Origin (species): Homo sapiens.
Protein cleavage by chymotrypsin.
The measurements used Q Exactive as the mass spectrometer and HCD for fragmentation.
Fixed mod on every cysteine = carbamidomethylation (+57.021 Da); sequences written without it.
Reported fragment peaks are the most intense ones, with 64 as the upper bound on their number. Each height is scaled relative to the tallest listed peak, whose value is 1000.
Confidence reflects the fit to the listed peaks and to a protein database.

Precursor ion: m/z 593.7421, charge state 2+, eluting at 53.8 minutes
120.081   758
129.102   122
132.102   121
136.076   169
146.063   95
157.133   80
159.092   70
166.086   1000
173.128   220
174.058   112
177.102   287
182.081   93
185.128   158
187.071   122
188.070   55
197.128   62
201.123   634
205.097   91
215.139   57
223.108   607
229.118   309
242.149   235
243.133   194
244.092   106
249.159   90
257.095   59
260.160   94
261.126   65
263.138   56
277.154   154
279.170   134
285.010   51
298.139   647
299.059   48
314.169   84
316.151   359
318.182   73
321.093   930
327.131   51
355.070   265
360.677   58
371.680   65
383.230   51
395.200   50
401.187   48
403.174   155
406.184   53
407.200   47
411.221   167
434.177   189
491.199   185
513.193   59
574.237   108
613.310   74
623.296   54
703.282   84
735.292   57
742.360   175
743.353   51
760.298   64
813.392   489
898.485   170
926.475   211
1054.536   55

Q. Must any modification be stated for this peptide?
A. Yes, the following: acetylation on the N-terminus and oxidation on M2.

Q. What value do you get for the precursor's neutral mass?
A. The neutral mass is 1185.470 Da, from (m/z − 1.00728) × 2.

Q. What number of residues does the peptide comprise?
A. A total of 11 residues.

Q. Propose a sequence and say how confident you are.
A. [+42.0106]-MM[+15.9949]LGTEGGEGF, probability 0.95

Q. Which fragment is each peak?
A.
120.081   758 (immonium F)
129.102   122 (n/a)
132.102   121 (n/a)
136.076   169 (n/a)
146.063   95 (a1)
157.133   80 (n/a)
159.092   70 (n/a)
166.086   1000 (y1)
173.128   220 (n/a)
174.058   112 (b1)
177.102   287 (n/a)
182.081   93 (n/a)
185.128   158 (n/a)
187.071   122 (n/a)
188.070   55 (n/a)
197.128   62 (n/a)
201.123   634 (n/a)
205.097   91 (y2-H2O)
215.139   57 (n/a)
223.108   607 (y2)
229.118   309 (n/a)
242.149   235 (n/a)
243.133   194 (n/a)
244.092   106 (internal EGG)
249.159   90 (n/a)
257.095   59 (b2-CH4SO)
260.160   94 (n/a)
261.126   65 (n/a)
263.138   56 (n/a)
277.154   154 (n/a)
279.170   134 (n/a)
285.010   51 (n/a)
298.139   647 (n/a)
299.059   48 (n/a)
314.169   84 (n/a)
316.151   359 (n/a)
318.182   73 (n/a)
321.093   930 (b2)
327.131   51 (n/a)
355.070   265 (n/a)
360.677   58 (n/a)
371.680   65 (n/a)
383.230   51 (n/a)
395.200   50 (n/a)
401.187   48 (n/a)
403.174   155 (n/a)
406.184   53 (a3)
407.200   47 (n/a)
411.221   167 (n/a)
434.177   189 (b3)
491.199   185 (b4)
513.193   59 (n/a)
574.237   108 (b5-H2O)
613.310   74 (n/a)
623.296   54 (n/a)
703.282   84 (b6-H2O)
735.292   57 (y8-H2O)
742.360   175 (n/a)
743.353   51 (n/a)
760.298   64 (b7-H2O)
813.392   489 (n/a)
898.485   170 (n/a)
926.475   211 (n/a)
1054.536   55 (n/a)

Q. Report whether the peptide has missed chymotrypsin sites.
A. 1, namely after L3.

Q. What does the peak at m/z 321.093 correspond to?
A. The peak at m/z 321.093 comes from b2, that is, the first 2 residues (MM), charge 1+.

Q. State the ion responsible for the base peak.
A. Ion y1 is the peak at m/z 166.086: the last residue (F), charge 1+.

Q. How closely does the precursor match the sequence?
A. The calculated value is m/z 593.7414, and the resulting error is +1.2 ppm.